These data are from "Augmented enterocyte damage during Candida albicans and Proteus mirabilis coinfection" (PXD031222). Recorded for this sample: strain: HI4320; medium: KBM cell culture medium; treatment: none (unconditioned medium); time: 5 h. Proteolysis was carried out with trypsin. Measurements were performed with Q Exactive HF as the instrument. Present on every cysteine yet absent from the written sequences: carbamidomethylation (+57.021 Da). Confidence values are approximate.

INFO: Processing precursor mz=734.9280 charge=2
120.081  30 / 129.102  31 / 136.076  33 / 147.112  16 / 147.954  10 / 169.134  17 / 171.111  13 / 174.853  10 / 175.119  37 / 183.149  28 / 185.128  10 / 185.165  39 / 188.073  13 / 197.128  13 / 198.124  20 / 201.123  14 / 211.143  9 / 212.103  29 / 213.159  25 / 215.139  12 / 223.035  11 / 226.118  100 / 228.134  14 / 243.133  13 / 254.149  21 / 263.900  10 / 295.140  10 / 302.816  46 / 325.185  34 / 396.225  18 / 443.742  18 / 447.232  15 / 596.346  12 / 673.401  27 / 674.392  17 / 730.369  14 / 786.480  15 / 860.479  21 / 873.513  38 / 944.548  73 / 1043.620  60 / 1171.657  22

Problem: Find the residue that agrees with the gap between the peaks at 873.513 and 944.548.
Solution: Observed difference: 71.035. Matching residue: alanine (A). Residue mass: 71.037.

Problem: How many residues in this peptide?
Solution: Its length is 14 residues.

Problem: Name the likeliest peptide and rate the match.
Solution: LSPQVASILISANR
Match probability: 0.99

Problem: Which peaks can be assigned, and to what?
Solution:
175.119  y1
201.123  b2
325.185  PQV internal
396.225  PQVA internal
447.232  y4
596.346  b6
673.401  y6
786.480  y7
873.513  y8
944.548  y9
1043.620  y10
1171.657  y11